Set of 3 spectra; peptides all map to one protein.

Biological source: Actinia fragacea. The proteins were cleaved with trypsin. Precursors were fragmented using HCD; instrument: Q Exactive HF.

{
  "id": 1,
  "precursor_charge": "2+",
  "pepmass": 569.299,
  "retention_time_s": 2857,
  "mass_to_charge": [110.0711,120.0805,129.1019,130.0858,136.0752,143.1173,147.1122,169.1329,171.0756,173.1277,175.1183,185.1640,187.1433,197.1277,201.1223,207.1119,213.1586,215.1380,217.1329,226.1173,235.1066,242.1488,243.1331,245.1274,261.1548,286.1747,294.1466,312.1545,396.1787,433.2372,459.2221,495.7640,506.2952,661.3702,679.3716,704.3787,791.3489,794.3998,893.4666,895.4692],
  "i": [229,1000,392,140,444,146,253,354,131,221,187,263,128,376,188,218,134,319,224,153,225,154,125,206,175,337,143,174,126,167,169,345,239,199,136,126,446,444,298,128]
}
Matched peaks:
immonium F 120.0805
y7 794.3998
y1-18 129.1019
y9^2 495.7640
y8 893.4666
y1 147.1122
a2 217.1329
b2 245.1274
y6-18 661.3702
y2 261.1548
int(PVD) 312.1545
b4 459.2221
y4 433.2372
y1-17 130.0858
y6 679.3716
Proposed sequence: FPVDFVTANK (prob. 99%)

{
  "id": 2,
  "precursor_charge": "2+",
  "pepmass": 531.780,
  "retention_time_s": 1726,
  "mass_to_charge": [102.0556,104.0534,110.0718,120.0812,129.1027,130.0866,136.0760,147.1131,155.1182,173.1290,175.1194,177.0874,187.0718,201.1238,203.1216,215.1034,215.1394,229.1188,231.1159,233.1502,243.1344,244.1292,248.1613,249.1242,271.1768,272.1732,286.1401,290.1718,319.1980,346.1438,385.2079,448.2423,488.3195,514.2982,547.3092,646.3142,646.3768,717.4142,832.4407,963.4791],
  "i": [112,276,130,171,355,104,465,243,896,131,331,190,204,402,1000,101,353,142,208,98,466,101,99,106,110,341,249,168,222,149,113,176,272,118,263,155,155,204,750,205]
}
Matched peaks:
a2 203.1216
y8 832.4407
y1-18 129.1027
immonium M 104.0534
y5 547.3092
int(DAV) 286.1401
y1 147.1131
y3 319.1980
b2 231.1159
y9 963.4791
y7 717.4142
y4 448.2423
y6 646.3768
b3 346.1438
int(DAVV) 385.2079
immonium E 102.0556
y1-17 130.0866
y2 248.1613
Proposed sequence: VMDAVVEATK (prob. 99%)

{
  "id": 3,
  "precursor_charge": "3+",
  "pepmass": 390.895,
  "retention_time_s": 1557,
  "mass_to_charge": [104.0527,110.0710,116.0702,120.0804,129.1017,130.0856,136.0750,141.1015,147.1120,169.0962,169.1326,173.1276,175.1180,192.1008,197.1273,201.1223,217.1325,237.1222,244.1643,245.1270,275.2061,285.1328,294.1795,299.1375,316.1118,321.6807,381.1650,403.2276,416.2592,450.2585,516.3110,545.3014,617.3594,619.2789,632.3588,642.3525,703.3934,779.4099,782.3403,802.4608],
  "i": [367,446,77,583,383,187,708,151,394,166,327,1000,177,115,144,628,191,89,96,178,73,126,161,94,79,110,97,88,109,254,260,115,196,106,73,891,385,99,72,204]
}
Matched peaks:
a2 173.1276
b2 201.1223
y1 147.1120
y6 703.3934
y1-18 129.1017
y8^2 450.2585
y7 802.4608
y1-17 130.0856
a3 244.1643
int(ADE) 316.1118
y2 275.2061
y5 632.3588
Proposed sequence: SLAPVADELKK (prob. 99%)

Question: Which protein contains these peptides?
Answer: Phosphoglycerate kinase (LOC116299999, A0A6P8IBD6, Actinia tenebrosa).

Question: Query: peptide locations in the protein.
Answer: SLAPVADELKK (75-85), FPVDFVTANK (280-289), VMDAVVEATK (353-362).

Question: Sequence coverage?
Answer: Covered: 31 of 418 residues = 7%.